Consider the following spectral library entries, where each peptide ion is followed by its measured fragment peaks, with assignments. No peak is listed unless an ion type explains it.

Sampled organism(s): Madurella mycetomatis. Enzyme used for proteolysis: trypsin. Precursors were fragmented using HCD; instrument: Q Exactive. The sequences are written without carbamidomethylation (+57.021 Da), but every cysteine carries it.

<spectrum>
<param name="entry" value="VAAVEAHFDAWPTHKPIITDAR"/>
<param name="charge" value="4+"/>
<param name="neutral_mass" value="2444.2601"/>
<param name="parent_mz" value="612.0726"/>
<mz_array>143.118 158.092 159.092 171.113 175.119 242.150 246.156 300.157 318.154 320.134 336.165 338.145 462.229 464.264 471.196 540.303 575.313 624.856 688.398 768.428 785.451 1151.652 1152.654 1248.707</mz_array>
<intensity_array>250 44 129 307 169 68 556 81 38 49 39 55 32 138 78 36 75 58 65 46 999 30 33 94</intensity_array>
<label>"a2" "y1-NH3" "imm W" "b2" "y1" "b3" "y2" "int. AVE" "int. PTH-H2O" "int. EAH-H2O" "int. PTH" "int. EAH" "y4" "int. PTHK" "int. AHFD" "int. PIITD" "y5" "y11^2+" "y6" "y7-NH3" "y7" "y10" "y10 iso1" "y11"</label>
</spectrum>
Est. probability: 0.99

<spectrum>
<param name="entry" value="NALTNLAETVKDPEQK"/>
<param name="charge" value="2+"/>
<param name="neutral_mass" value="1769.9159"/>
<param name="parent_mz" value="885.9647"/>
<mz_array>147.113 158.092 185.128 186.087 198.088 199.108 200.139 201.087 215.139 216.098 227.103 228.134 244.130 257.161 258.144 271.177 275.171 281.161 282.144 284.124 299.171 302.135 311.170 324.118 329.182 342.129 343.196 355.160 382.207 383.195 386.203 400.220 404.214 428.213 442.265 444.244 483.257 484.237 497.234 501.266 514.265 598.282 610.318 616.296 627.349 681.362 726.378 727.366 744.388 843.458 944.507 1055.533 1073.542 1144.583 1253.643 1257.666 1270.664 1371.715 1472.750</mz_array>
<intensity_array>39 276 30 366 25 46 43 32 72 139 102 55 38 136 197 63 175 54 94 32 354 48 69 25 123 32 25 178 102 74 88 127 35 27 25 56 56 82 70 999 48 57 77 161 84 37 25 34 159 79 141 53 128 237 25 56 53 79 85</intensity_array>
<label>"y1" "a2" "int. AL" "b2" "int. TN-H2O" "int. PE-CO" "int. NL-CO" "int. AE" "int. LT" "int. TN" "int. PE" "int. NL" "int. KD" "y2-H2O" "y2-NH3" "a3" "y2" "b3-H2O" "b3-NH3" "int. AET-H2O" "b3" "int. AET" "int. LTN-H2O" "int. DPE-H2O" "int. LTN" "int. DPE" "int. VKD" "int. PEQ" "b4-H2O" "b4-NH3" "y3-H2O" "b4" "y3" "int. NLAE" "int. LTNL" "int. TVKD" "y4-H2O" "y4-NH3" "b5-NH3" "y4" "b5" "y5-H2O" "b6-NH3" "y5" "b6" "b7-NH3" "y6-H2O" "y6-NH3" "y6" "y7" "y8" "y9-H2O" "y9" "y10" "b12-NH3" "y11" "b12" "y12" "y13"</label>
</spectrum>
Est. probability: 0.99